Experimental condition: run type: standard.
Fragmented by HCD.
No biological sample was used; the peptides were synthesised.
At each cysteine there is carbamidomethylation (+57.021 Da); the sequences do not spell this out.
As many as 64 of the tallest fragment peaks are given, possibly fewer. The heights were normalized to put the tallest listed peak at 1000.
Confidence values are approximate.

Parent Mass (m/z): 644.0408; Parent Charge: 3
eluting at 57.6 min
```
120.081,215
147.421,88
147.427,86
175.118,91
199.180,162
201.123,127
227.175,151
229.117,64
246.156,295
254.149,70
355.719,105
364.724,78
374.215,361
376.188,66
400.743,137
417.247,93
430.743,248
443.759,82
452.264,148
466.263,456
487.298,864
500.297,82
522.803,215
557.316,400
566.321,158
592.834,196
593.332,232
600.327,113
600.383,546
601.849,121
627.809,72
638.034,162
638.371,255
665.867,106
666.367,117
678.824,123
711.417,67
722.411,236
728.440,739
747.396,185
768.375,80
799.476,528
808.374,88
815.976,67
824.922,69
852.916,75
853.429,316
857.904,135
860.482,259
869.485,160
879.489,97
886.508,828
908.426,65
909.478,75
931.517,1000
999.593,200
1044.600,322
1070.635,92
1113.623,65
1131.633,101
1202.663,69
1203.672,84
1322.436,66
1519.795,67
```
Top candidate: MAARAVFLALSAQLLQAR (0.99)
Mods: none; Elemental formula: C86H148N26O22S; Share of listed intensity explained: 82%; Bond coverage: 12 of 17; Order not shown by the fragments: M1-V6
Annotation:
y(1) 175.118
y(2) 246.156
y(3) 374.215
y(4) 487.298
y(5) 600.383
y(6) 728.440
y(6)(2+) 364.724
y(7) 799.476
y(8) 886.508
y(8)(2+) 443.759
y(9) 999.593
y(9)(2+) 500.297
y(10) 1070.635
b(6) 600.327
b(7) 747.396
b(8) 860.482
b(8)(2+) 430.743
b(9) 931.517
b(9)(2+) 466.263
b(10) 1044.600
b(10)(2+) 522.803
b(11) 1131.633
b(11)(2+) 566.321
b(12) 1202.663
b(13)(2+) 665.867
b(14)(2+) 722.411
y(6)-NH3 711.417
y(8)-NH3 869.485
b(11)-H2O 1113.623
b(11)-H2O(2+) 557.316
b(12)-H2O(2+) 592.834
b(12)-NH3(2+) 593.332
precursor-H2O(3+) 638.034
precursor-NH3(3+) 638.371
LL-CO internal 199.180
LS internal 201.123
LL internal 227.175
Imm-F 120.081
b(13)(2+)+i 666.367
b(12)+i 1203.672